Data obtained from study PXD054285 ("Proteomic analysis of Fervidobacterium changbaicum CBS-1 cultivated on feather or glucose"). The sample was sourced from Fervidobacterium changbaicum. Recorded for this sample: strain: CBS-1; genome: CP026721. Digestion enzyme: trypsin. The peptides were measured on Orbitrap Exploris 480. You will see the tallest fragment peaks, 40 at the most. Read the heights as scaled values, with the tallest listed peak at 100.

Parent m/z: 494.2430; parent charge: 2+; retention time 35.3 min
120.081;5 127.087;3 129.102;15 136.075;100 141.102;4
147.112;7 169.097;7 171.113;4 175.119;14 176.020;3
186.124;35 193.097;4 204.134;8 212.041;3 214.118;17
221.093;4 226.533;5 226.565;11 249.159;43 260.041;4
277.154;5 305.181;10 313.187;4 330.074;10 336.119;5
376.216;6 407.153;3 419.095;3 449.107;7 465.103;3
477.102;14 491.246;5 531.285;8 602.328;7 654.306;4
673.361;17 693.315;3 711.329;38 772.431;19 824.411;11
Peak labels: {"147.112": "y1", "204.134": "y2", "305.181": "y3", "376.216": "y4", "491.246": "y5", "654.306": "y6", "711.329": "y7", "824.411": "y8", "277.154": "b2", "129.102": "y1-18", "186.124": "y2-18", "693.315": "y7-18", "249.159": "a2", "171.113": "int LG", "193.097": "int GY-28", "221.093": "int GY", "336.119": "int GYD", "407.153": "int GYDA", "136.075": "immonium Y"}
Possible peptides:
#1 YLGYDATGK | confident, 99%
Mods: none
Elemental formula: C45H66N10O15
Calculated mass: 986.4709 Da
Precursor mass error: +0.5 ppm
Protein: Peptide ABC transporter substrate-binding protein (CBS1_06675, A0ABX5QSF3)
Residues: 21-29
Species: Fervidobacterium changbaicum
Order not fixed by the main ion series: none